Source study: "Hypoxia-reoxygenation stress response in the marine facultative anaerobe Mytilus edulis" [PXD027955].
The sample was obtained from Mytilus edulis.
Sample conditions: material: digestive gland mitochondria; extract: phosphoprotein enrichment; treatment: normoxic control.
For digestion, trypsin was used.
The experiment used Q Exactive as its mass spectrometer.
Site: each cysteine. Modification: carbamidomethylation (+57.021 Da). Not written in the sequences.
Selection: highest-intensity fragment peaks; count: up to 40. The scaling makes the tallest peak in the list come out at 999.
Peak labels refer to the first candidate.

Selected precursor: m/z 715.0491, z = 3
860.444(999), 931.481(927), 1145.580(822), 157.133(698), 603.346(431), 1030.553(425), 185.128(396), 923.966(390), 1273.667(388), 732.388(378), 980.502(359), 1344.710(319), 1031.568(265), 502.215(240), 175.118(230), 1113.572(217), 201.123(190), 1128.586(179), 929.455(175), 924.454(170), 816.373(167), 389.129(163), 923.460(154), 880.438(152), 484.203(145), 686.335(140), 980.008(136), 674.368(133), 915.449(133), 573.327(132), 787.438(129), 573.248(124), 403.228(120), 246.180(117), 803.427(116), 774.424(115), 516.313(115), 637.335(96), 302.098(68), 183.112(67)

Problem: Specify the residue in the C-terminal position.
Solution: Arginine, R.

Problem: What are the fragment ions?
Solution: 157.133 a2, 175.118 y1, 183.112 internal IS-H2O, 185.128 b2, 201.123 internal IS, 302.098 internal ADD, 389.129 internal SADD, 403.228 y3, 516.313 y4, 603.346 y5, 637.335 y12^2, 686.335 b7, 732.388 y6, 803.427 y7, 860.444 y8, 923.460 y18^2, 931.481 y9, 980.008 y19^2, 1030.553 y10, 1113.572 b11, 1145.580 y11, 1273.667 y12, 1344.710 y13

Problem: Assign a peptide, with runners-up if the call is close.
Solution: AIISADDLAKDVAGAESLVER
Match confidence: 99%